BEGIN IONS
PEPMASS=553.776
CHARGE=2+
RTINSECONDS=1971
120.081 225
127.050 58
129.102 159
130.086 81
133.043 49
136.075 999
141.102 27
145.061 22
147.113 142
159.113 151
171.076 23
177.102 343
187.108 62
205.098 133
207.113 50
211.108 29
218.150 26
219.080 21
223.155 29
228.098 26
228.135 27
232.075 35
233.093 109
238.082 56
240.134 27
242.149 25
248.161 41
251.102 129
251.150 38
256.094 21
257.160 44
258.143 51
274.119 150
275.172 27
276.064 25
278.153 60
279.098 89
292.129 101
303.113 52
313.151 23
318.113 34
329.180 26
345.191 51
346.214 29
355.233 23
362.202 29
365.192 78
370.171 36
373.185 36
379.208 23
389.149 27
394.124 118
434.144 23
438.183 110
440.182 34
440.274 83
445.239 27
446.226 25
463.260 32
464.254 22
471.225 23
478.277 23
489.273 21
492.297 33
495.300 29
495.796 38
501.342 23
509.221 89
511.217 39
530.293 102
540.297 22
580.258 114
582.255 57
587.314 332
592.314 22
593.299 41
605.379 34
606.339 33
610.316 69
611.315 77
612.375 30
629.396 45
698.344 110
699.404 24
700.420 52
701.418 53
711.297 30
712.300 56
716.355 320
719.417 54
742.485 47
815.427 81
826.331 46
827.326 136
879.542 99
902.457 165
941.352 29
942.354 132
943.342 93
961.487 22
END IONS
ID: GFSVEGPSQAK [confident, 99%]
Chemical formula: C48H75N13O17 | Theoretical neutral mass: 1105.5404 Da | Backbone bonds with an ion: 7 of 10 | Protein: Filamin-A (FLNA, P21333) | Residues: 610-620 | Protein's organism: Homo sapiens | Measured neutral mass: 1105.537 Da | Specificity: one end was not made by the enzyme | Order taken from the database: G1-F2, P7-Q9
Peaks accounted for: 177.102: a2, 587.314: y6, 716.355: y7, 120.081: immonium F, 902.457: y9, 129.102: y1-H2O, 274.119: b3-H2O, 147.113: y1, 205.098: b2, 698.344: y7-H2O, 530.293: y5, 292.129: b3, 815.427: y8, 130.086: y1-NH3, 370.171: internal GPSQ, 373.185: b4-H2O, 218.150: y2, 329.180: y3-NH3, 313.151: internal PSQ

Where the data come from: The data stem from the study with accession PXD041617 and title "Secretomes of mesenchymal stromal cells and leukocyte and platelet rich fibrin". The sample comes from Homo sapiens. Cleaved with trypsin. Recorded with HCD fragmentation (instrument: LTQ Orbitrap Elite).